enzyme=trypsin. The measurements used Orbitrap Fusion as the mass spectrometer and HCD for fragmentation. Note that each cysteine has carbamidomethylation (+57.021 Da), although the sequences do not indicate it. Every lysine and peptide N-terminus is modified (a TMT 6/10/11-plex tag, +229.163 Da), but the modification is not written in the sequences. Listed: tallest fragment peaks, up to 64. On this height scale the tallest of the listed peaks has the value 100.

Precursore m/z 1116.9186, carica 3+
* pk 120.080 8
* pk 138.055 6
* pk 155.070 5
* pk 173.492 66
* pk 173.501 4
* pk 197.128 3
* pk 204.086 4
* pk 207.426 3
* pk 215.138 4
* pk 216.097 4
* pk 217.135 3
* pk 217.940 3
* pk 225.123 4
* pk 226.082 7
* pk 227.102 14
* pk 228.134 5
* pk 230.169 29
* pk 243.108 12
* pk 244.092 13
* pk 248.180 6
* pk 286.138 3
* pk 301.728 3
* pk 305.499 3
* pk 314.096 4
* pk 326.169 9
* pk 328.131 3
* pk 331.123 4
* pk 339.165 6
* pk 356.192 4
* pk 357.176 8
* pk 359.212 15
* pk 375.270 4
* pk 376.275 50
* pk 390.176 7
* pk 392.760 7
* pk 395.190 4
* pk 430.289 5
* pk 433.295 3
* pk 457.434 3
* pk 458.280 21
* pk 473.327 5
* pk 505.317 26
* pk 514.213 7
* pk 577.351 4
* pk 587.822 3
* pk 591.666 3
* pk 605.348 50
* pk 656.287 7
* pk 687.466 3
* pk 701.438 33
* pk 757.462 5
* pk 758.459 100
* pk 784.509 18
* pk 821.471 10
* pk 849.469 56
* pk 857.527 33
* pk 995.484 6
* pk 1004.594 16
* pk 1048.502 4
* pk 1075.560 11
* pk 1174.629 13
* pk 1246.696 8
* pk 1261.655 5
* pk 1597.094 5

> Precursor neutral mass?
M = (m/z − 1.00728) × 3 = 3347.734 Da.

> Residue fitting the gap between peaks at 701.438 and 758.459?
Difference 57.021, in line with glycine (G) (residue mass 57.021).

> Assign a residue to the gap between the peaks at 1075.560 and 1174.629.
The residue matching the gap of 99.069 is valine (V), residue mass 99.068.

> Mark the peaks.
mz,ion
376.28,y1
505.32,y2
701.44,y4
758.46,y5
857.53,y6
1004.59,y7
1246.70,y9
359.21,b1
458.28,b2
605.35,b3
849.47,b5
1075.56,b7
1174.63,b8
1261.66,b9
430.29,a2
577.35,a3
821.47,a5
197.13,internal PV
216.10,internal SQ
227.10,internal PE
228.13,internal LN
243.11,internal NQ
244.09,internal QD
326.17,internal PEV
331.12,internal SQD
339.17,internal ELN-H2O
356.19,internal INQ
357.18,internal ELN
390.18,internal NQF
656.29,internal PEVSQD
120.08,Imm-F
230.17,intact tag

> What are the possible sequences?
* EVFPFPEVSQDELNEINQFVGPVEK, 99%

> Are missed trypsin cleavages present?
No, none.

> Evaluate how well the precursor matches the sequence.
The m/z calculates to 1116.9183, so the error is +0.3 ppm.

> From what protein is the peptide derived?
Complex I assembly factor ACAD9, mitochondrial (ACAD9, A0A8D1U5F4), residues 52 to 76; number of other genes with the same peptide: 3.

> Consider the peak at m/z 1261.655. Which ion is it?
Peak at m/z 1261.655, assigned b9: the first 9 residues (EVFPFPEVS), charge 1+.